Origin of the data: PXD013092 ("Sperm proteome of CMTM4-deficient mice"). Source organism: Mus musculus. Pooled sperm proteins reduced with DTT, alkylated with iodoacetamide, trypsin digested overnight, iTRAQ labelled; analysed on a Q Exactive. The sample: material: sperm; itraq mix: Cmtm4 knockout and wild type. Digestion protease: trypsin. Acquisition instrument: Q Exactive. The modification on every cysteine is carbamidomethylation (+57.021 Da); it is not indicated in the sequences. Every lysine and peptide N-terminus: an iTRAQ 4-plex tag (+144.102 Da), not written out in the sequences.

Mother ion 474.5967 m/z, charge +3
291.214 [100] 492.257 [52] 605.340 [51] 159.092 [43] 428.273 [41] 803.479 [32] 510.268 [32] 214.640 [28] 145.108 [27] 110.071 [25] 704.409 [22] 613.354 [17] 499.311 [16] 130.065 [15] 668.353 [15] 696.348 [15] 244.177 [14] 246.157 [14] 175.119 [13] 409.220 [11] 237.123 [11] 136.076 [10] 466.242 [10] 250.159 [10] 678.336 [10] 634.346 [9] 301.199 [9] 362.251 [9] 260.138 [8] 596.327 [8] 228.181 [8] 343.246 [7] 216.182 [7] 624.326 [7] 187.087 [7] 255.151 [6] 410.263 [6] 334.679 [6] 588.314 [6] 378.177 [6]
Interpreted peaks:
291.214 → y1 +K
428.273 → y2 +H
214.640 → y2^2+
499.311 → y3 +A
250.159 → y3^2+
613.354 → y4 +N
246.157 → b1 +T
409.220 → b2 +Y
510.268 → b3 +T
696.348 → b4 +W
410.263 → y2-H2O
596.327 → y4-NH3
492.257 → b3-H2O
678.336 → b4-H2O
668.353 → a4
110.071 → immonium H
136.076 → immonium Y
159.092 → immonium W
145.108 → tag ion
Putative peptide: TYTWLNAHK
How sure: almost certain, 99%
Modifications: only the fixed ones
Monoisotopic mass: 1420.7707 Da
Explained intensity: 65%
Bond coverage: 8 of 8
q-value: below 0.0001
Protein: CD109 antigen (Cd109, Q8R422)
Protein positions: 1015-1023
Taxon: Mus musculus
Stretches of unproven order: none